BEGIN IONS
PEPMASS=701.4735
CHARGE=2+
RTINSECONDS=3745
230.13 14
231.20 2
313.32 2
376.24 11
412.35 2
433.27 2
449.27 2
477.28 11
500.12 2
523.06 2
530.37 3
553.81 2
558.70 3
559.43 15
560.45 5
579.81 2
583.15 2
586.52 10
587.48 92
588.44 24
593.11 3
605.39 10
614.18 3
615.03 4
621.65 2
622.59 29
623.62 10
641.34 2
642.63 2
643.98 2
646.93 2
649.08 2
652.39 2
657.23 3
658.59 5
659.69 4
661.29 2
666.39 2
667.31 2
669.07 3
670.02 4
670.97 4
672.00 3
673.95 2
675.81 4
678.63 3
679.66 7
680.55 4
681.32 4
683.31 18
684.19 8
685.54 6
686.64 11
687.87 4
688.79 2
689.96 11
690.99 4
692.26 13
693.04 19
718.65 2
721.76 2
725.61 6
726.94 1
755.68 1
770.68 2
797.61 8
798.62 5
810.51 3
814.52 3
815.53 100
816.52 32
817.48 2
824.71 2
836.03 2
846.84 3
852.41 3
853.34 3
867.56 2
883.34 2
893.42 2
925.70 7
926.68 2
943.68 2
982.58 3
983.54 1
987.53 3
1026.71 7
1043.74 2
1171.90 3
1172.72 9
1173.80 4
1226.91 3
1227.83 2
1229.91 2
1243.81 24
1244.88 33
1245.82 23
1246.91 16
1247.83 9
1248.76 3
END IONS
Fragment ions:
- y(1) +K(+229.16), 376.24
- y(4) +SAA, 605.39
- y(6) +PL, 815.53
- b(1) +(+229.16)-K(+229.16), 587.48
- b(3) +PL, 797.61
- b(6) +SAA, 1026.71
- a(1), 559.43
- p-H2O^2+, 692.26
- b(1) isotope, 588.44
- b(3) isotope, 798.62
- y(6) isotope, 816.52
Match: (+229.16)-K(+229.16)PLSAAK(+229.16) [0.65]; else anything else [0.35]

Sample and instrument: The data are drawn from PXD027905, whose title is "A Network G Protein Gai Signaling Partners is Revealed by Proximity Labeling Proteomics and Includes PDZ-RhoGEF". This one is from Homo sapiens. Peptides were produced with trypsin as the protease. The mass spectrometer used was Orbitrap Fusion, with CID as the fragmentation method. Expect fragment mass errors of up to 0.5 m/z.